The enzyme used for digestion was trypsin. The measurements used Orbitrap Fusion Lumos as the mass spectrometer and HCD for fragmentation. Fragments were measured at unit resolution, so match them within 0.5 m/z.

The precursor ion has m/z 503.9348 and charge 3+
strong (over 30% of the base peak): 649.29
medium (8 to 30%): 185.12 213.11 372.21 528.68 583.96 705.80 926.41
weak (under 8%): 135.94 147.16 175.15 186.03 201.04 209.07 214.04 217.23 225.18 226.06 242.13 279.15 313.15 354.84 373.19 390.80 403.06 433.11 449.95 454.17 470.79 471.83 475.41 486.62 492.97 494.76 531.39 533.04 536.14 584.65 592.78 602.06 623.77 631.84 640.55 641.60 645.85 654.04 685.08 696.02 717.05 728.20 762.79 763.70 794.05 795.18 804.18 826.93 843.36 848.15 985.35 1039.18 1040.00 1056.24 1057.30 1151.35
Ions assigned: y1 (147.16), y3 (372.21), y5 (602.06), y6 (717.05), y7 (848.15), y8 (985.35), y8²⁺ (492.97), y9 (1056.24), y9²⁺ (528.68), y10²⁺ (592.78), y11²⁺ (649.29), y11³⁺ (433.11), y12²⁺ (705.80), b2 (213.11), a2 (185.12), y3 isotope (373.19), y9 isotope (1057.30)
Ranked matches:
#1 VILQAHMDMVPQK (99%)
PTMs: none
Explained intensity: 69%
Backbone bonds with an ion: 10 of 12
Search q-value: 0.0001
Order taken from the database: M9-V10, P11-Q12